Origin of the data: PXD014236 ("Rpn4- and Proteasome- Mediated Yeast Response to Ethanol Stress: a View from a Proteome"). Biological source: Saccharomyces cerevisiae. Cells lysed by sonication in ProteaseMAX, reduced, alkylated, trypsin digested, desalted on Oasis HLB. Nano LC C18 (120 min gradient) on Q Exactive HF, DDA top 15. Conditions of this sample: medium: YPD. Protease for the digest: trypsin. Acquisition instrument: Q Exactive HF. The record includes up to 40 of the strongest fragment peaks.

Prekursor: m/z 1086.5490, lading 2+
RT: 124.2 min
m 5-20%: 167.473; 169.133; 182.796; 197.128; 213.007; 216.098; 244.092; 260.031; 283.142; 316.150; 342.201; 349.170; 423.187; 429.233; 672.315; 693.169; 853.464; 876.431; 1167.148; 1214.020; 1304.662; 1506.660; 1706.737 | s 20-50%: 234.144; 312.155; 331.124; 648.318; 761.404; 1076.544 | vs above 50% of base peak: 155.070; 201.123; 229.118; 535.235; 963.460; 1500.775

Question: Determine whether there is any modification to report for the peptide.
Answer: Yes, as follows: deamidation on N1.

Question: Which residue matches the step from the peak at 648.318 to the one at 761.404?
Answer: The separation is 113.086, consistent with leucine or isoleucine (L/I) at residue mass 113.084.

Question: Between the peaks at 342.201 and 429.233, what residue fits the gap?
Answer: They sit 87.032 apart, and that matches serine (S) (residue mass 87.032).

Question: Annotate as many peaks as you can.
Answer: 234.14 is y2; 349.17 is y3; 535.24 is y5; 648.32 is y6; 761.40 is y7; 876.43 is y8; 963.46 is y9; 1076.54 is y10; 1304.66 is y12; 1500.78 is y14; 229.12 is b2; 342.20 is b3; 429.23 is b4; 672.32 is b6; 201.12 is a2; 169.13 is int PV-CO; 197.13 is int PV; 216.10 is int NE-CO; 244.09 is int NE; 312.16 is int PVD; 316.15 is int LSD; 331.12 is int SNE

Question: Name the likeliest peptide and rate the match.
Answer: N(+0.98)LISNEPVDLLSDLLGEDSK
How sure: 95%

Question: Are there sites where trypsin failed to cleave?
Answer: None were missed.

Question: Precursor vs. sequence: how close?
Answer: Calculation gives m/z 1086.5495, hence an error of -0.5 ppm.

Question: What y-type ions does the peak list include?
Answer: y2, y3, y5, y6, y7, y8, y9, y10, y12 and y14.

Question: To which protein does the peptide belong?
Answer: AP-1 complex subunit gamma-1 (APL4, Q12028), residues 647 to 666.